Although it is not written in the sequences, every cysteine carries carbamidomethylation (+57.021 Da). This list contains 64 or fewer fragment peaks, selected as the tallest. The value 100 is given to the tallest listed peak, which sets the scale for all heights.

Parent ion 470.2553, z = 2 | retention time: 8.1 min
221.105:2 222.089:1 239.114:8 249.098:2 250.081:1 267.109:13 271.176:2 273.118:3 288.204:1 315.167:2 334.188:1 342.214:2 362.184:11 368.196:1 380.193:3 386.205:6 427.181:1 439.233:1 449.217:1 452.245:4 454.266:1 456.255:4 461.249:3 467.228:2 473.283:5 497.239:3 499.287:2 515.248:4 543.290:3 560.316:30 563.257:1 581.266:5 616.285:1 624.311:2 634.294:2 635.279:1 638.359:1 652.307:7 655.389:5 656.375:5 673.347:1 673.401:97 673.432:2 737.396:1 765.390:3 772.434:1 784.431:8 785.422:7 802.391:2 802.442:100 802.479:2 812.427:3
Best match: HELSNAIR (prob. 0.99)
Precursor mass error: +2.8 ppm | Explained intensity: 90% | Bonds covered: 7 of 7 | Precursor neutral mass: 938.496 Da | Residues whose order the peaks leave open: none
Marked peaks: 288.204: y2, 473.283: y4, 560.316: y5, 673.401: y6, 802.442: y7, 267.109: b2, 380.193: b3, 467.228: b4, 581.266: b5, 652.307: b6, 765.390: b7, 271.176: y2-NH3, 342.214: y3-NH3, 456.255: y4-NH3, 543.290: y5-NH3, 655.389: y6-H2O, 656.375: y6-NH3, 784.431: y7-H2O, 785.422: y7-NH3, 249.098: b2-H2O, 362.184: b3-H2O, 449.217: b4-H2O, 563.257: b5-H2O, 634.294: b6-H2O, 635.279: b6-NH3, 239.114: a2, 439.233: a4, 624.311: a6, 737.396: a7, 461.249: precursor-H2O++, 273.118: internal SNA, 315.167: internal LSN, 386.205: internal LSNA

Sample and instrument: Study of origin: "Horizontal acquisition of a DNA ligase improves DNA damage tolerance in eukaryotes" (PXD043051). Sample source (organism): Adineta vaga. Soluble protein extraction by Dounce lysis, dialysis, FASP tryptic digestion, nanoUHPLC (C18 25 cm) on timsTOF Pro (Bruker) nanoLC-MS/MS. Experimental condition: material: whole animal soluble protein extract. Protease used: trypsin. Data were collected on timsTOF Pro.